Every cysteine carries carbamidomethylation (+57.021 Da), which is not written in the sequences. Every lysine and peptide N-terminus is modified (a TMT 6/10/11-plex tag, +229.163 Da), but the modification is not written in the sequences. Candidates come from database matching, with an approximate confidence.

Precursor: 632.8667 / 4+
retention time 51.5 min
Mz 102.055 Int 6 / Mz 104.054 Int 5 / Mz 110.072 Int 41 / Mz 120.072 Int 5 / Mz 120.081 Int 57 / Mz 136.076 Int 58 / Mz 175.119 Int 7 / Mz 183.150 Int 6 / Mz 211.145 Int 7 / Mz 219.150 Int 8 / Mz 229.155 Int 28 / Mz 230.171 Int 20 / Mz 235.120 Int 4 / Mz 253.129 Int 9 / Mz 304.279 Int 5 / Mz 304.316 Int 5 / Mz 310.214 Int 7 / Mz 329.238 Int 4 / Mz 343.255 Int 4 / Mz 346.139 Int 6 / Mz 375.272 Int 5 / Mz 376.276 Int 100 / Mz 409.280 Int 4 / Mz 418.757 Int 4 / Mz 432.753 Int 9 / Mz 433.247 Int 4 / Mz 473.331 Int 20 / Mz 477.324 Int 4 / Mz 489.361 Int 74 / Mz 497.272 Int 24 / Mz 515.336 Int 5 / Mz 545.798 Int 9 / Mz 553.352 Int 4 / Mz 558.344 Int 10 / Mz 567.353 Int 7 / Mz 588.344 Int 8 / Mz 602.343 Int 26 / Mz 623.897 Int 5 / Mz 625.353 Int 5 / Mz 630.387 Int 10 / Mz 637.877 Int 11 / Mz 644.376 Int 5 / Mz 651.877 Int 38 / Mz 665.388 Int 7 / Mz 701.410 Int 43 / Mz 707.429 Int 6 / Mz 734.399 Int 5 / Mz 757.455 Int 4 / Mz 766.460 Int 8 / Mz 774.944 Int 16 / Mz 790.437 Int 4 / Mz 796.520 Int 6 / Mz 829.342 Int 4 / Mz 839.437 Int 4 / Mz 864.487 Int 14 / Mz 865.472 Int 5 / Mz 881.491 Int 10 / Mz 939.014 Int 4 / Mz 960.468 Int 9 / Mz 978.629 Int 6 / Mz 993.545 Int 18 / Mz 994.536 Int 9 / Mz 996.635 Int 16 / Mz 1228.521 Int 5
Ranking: {"VVMAPHEPLVVFVDNYIK": "99%"}
Monoisotopic mass: 2527.4278 Da | Mass error: +3.9 ppm | Share of listed intensity explained: 70% | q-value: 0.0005 | Precursor neutral mass: 2527.438 Da | Residues the ladder does not order: V2-A4, P5-H6
Peak labels: imm(E) = 102.055, imm(M) = 104.054, imm(H) = 110.072, imm(F) = 120.081, imm(Y) = 136.076, int. PL-CO = 183.150, int. PL = 211.145, cleaved tag = 230.171, int. PH = 235.120, int. PLV = 310.214, b1 = 329.238, y1 = 376.276, int. PLVV = 409.280, b6 2+ = 432.753, y2 = 489.361, b7 2+ = 497.272, b8 2+ = 545.798, b9 2+ = 602.343, b4 = 630.387, b10 2+ = 651.877, b11 2+ = 701.410, y4 = 766.460, b12 2+ = 774.944, b6 = 864.487, y5 = 881.491, b15 2+ = 939.014, b7 = 993.545

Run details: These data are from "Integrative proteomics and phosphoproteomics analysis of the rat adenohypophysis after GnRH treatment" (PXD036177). Species sampled: Rattus norvegicus. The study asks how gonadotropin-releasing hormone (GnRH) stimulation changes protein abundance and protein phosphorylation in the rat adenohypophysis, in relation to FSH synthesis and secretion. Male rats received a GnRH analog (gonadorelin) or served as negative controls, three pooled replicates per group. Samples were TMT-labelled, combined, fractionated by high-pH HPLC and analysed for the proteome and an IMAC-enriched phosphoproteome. Experimental condition: material: adenohypophysis; multiplexed conditions: negative control and GnRH (gonadorelin) treated. The digesting enzyme was trypsin. For these measurements the instrument was Q Exactive HF and fragmentation was done by HCD.